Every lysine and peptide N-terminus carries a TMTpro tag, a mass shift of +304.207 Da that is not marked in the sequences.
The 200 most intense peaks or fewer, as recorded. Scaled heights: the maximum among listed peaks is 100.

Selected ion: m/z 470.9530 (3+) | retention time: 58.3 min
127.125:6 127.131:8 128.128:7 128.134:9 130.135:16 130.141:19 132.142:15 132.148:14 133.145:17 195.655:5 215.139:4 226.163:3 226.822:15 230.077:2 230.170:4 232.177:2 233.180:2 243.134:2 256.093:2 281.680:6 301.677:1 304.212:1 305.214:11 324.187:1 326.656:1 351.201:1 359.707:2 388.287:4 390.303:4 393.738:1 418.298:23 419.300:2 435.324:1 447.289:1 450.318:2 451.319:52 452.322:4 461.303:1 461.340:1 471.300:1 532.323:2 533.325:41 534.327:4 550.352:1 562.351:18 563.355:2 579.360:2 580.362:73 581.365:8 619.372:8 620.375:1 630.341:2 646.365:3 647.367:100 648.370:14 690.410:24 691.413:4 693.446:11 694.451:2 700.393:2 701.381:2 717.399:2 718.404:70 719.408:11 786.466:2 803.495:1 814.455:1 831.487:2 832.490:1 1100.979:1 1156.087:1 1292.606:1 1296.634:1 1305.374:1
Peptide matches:
- IDNALEK (prob. 0.99)
Mass error: -0.3 ppm
Bonds covered: 6 of 6
Protein's organism: Bdellovibrio bacteriovorus
Order not shown by the fragments: none
Assignments: b3 at 647.367, y2 at 580.362, b4 at 718.404, y1 at 451.319, b2 at 533.325, a4 at 690.410, b1 at 418.298, reporter at 130.141, y2-H2O at 562.351, reporter at 133.145, reporter at 130.135, reporter at 132.142, reporter at 132.148, b3 iso1 at 648.370, y3 at 693.446, b4 iso1 at 719.408, intact tag at 305.214, reporter at 128.134, reporter at 127.131, y2 iso1 at 581.365, a3 at 619.372, reporter at 128.128, reporter at 127.125, y2-H2O++ at 281.680, a1 at 390.303, b2 iso1 at 534.327, a4 iso1 at 691.413, y1 iso1 at 452.322, internal LE-CO at 215.139, y1++ at 226.163, b5 at 831.487, internal DN at 230.077, b4-NH3 at 701.381, b4-H2O at 700.393, b1 iso1 at 419.300, y3 iso1 at 694.451, internal LE at 243.134, y2-H2O iso1 at 563.355, b3-NH3 at 630.341, a3 iso1 at 620.375, a5 at 803.495, b5 iso1 at 832.490, b5-NH3 at 814.455

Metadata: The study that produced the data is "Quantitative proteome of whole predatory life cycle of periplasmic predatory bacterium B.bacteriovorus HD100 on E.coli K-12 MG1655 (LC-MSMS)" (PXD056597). The sample comes from Bdellovibrio bacteriovorus HD100. The sample: strain: HD100 and K-12 MG1655; material: cell pellet; genotype: wild type; medium: Ca/HEPES buffer. The digest was prepared with trypsin. Instrument = Orbitrap Fusion Lumos.